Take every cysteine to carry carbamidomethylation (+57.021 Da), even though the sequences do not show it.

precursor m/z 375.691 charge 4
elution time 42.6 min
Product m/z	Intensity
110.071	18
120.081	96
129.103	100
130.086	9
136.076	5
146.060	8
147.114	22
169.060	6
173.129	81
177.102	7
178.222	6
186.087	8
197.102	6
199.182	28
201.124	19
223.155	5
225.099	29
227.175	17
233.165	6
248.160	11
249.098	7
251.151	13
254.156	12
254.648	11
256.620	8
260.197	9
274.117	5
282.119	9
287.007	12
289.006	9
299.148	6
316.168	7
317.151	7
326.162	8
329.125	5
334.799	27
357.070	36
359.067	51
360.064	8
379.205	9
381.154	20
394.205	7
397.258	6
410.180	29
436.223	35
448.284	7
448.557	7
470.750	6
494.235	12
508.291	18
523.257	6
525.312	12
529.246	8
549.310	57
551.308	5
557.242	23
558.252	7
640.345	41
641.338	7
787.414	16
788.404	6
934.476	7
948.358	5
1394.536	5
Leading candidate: GVSHGQFFDQHLK (secure, 99%)
Cleavages seen: 8 of 12; Protein match: Alpha-1,3-mannosyl-glycoprotein 2-beta-N-acetylglucosaminyltransferase (Mgat1, P27808)
Ion assignments: 110.071 imm H | 120.081 imm F | 129.103 a2 | 130.086 y1-NH3 | 147.114 y1 | 254.648 y4-NH3++ | 260.197 y2 | 282.119 int(SHG) | 381.154 int(DQH) | 397.258 y3 | 410.180 int(SHGQ) | 448.557 y11+++ | 494.235 int(DQHL) | 508.291 y4-NH3 | 523.257 y8-NH3++ | 525.312 y4 | 640.345 y5 | 787.414 y6 | 934.476 y7

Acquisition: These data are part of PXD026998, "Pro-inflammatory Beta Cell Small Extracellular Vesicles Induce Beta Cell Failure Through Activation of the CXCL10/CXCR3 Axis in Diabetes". The sample was sourced from Mus musculus. Conditions of this sample: strain: MIN6; material: small extracellular vesicles from beta cells; treatment: pro-inflammatory cytokines. Protein digestion was performed with trypsin. The mass spectrometer used was Orbitrap Fusion Lumos, with HCD as the fragmentation method.